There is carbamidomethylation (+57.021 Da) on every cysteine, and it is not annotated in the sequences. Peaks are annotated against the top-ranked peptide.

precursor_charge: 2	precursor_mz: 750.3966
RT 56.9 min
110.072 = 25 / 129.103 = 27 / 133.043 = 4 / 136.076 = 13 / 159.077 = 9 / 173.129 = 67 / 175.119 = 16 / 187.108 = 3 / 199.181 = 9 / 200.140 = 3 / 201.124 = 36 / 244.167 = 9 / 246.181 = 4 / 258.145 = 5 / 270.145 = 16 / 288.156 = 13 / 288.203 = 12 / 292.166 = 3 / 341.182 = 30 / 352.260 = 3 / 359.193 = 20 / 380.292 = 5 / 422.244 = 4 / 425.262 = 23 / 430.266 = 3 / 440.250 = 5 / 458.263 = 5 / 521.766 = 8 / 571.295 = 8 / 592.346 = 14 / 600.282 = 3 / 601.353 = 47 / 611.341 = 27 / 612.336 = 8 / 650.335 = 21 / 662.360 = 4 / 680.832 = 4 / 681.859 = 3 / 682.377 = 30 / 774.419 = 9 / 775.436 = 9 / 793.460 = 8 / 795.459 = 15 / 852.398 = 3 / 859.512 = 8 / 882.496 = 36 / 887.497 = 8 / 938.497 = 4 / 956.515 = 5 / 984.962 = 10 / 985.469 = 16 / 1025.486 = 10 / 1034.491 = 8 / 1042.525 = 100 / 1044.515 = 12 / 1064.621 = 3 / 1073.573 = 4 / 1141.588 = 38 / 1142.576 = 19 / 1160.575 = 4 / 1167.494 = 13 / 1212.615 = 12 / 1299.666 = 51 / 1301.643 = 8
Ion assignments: 175.119 [y1 +R]; 288.203 [y2 +I]; 425.262 [y3 +H]; 611.341 [y4 +W]; 682.377 [y5 +A]; 795.459 [y6 +L]; 882.496 [y7 +S]; 1042.525 [y8 +C]; 521.766 [y8++]; 1141.588 [y9 +V]; 571.295 [y9++]; 1212.615 [y10 +A]; 1299.666 [y11 +S]; 650.335 [y11++]; 201.124 [b2 +TV]; 288.156 [b3 +S]; 359.193 [b4 +A]; 458.263 [b5 +V]; 1025.486 [y8-NH3]; 270.145 [b3-H2O]; 341.182 [b4-H2O]; 440.250 [b5-H2O]; 600.282 [b6-H2O]; 173.129 [a2]; 430.266 [a5]; 159.077 [internal SA]; 187.108 [internal VS]; 258.145 [internal VSA]; 110.072 [imm H]; 133.043 [imm C(cam)]
Best candidate: TVSAVCSLAWHIR - high, 99%
Mods: only the fixed ones; Chemical formula: C66H106N20O18S; Error: +4.8 ppm; Explained intensity: 68%; Backbone bonds with an ion: 11 of 12; Measured neutral mass: 1498.779 Da; Stretches of unproven order: T1-V2

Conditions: Biological source: Homo sapiens. Sample details: strain: U2OS; treatment: untreated; time: 0 h; extract: His10-SUMO-2 conjugate purification (denaturing). The proteins underwent trypsin digestion. Note that fragmentation was by HCD.